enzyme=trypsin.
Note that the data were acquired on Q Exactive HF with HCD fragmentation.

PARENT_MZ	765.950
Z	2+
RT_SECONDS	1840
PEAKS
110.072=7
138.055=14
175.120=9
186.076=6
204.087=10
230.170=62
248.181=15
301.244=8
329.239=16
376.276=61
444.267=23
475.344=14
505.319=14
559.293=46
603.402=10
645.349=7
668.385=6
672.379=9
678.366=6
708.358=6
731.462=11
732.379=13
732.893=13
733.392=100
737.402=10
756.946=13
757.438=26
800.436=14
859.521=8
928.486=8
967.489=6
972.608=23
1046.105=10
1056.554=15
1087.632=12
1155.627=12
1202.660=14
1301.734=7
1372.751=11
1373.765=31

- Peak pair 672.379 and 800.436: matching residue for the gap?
  The step is 128.057; glutamine (Q) has residue mass 128.059 and matches it.

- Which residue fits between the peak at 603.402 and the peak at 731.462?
  They sit 128.060 apart, and that matches glutamine (Q) (residue mass 128.059).

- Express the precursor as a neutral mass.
  A neutral mass of 1529.885 Da follows from (m/z − 1.00728) × 2.

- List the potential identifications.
  (+229.16)-VDDLQQQVK(+229.16) (prob. 99%)

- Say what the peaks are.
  {"230.17": "intact tag", "301.24": "a1", "329.24": "b1", "376.28": "y1", "444.27": "b2", "475.34": "y2", "559.29": "b3", "603.40": "y3", "672.38": "b4", "731.46": "y4", "756.95": "prec-H2O++", "757.44": "prec-NH3++", "800.44": "b5", "859.52": "y5", "972.61": "y6", "1056.55": "b7", "1087.63": "y7", "1155.63": "b8", "1202.66": "y8"}

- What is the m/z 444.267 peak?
  m/z 444.267 is due to b2, that is, the first 2 residues (VD), charge 1+.

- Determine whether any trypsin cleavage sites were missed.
  None.